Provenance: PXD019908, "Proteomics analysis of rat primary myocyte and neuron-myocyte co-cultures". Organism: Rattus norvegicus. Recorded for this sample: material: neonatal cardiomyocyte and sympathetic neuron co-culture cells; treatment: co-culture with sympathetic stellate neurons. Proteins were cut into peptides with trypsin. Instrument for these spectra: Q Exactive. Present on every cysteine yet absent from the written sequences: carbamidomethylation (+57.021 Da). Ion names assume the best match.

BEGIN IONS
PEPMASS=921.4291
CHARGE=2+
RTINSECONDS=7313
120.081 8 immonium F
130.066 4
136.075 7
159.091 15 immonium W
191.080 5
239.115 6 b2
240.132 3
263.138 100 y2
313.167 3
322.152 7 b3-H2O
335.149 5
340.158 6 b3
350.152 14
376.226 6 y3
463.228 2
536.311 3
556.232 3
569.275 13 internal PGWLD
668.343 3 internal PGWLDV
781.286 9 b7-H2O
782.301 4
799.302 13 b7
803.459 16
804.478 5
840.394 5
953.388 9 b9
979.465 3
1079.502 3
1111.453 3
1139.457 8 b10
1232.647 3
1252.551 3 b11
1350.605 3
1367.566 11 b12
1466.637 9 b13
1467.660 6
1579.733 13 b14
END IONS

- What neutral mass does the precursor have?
  It comes to 1840.844 Da, via (m/z − 1.00728) × 2.

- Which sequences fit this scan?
  1. THTPDSCPGWLDVLPF	0.99